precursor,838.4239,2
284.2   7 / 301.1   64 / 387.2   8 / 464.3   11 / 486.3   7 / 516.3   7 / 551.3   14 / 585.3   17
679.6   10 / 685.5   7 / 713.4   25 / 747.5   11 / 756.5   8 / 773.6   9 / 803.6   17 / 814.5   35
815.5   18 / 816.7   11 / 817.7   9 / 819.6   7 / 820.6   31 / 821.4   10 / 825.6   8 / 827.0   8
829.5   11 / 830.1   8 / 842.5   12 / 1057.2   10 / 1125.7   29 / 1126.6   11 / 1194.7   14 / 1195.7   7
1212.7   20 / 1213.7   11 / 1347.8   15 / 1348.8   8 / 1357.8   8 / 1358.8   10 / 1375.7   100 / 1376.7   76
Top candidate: RTEVVQEPWSYPGK
Posterior probability: 99%
Formula: C76H114N20O23 | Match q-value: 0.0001 | From protein: Uncharacterized protein (TB927.1.4230, Q4GYF5) | Residues: 244-257 | Protein's organism: Trypanosoma brucei | Neutral mass: 1674.833 Da | Stretches of unproven order: R1-E3, P8-W9, P12-K14
Fragment annotation: 284.2 is y3-17; 301.1 is y3; 387.2 is b3; 464.3 is y4; 486.3 is b4; 551.3 is y5; 585.3 is b5; 685.5 is a6; 713.4 is b6; 814.5 is a7; 825.6 is b7-17; 829.5 is prec-18^2; 842.5 is b7; 1125.7 is b9; 1126.6 is b9 iso1; 1194.7 is b10-18; 1212.7 is b10; 1213.7 is b10 iso1; 1357.8 is b11-18; 1358.8 is b11-17; 1375.7 is b11; 1376.7 is b11 iso1

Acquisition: The sample under study is from Trypanosoma brucei brucei TREU927. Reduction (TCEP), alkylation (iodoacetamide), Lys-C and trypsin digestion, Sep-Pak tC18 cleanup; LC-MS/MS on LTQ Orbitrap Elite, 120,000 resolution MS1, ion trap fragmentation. Sample conditions: strain: TREU927; material: affinity-purified mitoribosomal small subunit assembly intermediate. enzyme=trypsin. These spectra were measured on LTQ Orbitrap Elite. Fragment masses are of low resolution, good to about 0.5 m/z.